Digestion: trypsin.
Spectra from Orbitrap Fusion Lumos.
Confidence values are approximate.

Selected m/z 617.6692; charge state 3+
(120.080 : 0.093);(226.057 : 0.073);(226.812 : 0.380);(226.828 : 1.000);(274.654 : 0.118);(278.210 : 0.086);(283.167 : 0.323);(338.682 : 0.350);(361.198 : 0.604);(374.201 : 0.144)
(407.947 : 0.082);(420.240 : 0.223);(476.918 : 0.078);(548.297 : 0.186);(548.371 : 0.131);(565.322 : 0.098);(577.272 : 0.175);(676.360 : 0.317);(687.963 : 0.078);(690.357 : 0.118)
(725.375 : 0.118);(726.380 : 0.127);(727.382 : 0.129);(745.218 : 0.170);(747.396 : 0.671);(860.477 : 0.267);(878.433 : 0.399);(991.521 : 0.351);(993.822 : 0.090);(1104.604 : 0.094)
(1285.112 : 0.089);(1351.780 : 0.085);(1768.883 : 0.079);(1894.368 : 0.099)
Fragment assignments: 361.20 (y2), 420.24 (b1), 548.30 (b2), 577.27 (y4), 676.36 (b3), 690.36 (y5), 747.40 (b4), 860.48 (b5), 878.43 (y7), 991.52 (y8), 1104.60 (y9)
Candidates, best first:
1) (tmtpro)-DQQALISTLTDWR, 0.99
Mods: a TMTpro tag on the N-terminus; Formula: C75[13C]7H132N20[15N]2O26; Bonds covered: 9 of 12; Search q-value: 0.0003